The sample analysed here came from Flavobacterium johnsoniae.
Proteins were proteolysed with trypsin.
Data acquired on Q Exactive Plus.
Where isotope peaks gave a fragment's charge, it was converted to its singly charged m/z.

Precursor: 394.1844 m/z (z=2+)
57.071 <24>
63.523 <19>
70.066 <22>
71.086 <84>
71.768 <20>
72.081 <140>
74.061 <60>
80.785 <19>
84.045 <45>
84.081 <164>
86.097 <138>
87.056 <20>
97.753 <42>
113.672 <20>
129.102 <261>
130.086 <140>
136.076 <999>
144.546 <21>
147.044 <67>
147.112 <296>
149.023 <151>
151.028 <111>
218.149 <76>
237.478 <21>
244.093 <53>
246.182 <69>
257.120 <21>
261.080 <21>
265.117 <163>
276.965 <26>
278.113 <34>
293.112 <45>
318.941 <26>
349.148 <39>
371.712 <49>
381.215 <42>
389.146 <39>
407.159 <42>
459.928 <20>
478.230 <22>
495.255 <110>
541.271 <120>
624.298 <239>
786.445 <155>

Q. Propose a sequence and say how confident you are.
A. {"YDAGYAK": "strong"}

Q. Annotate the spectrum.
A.
84.081	imm(K-NH3)
129.102	y1-H2O
130.086	y1-NH3
136.076	imm(Y)
147.112	y1
218.149	y2
244.093	int DAG
381.215	y3
389.146	b4-H2O
407.159	b4
624.298	y6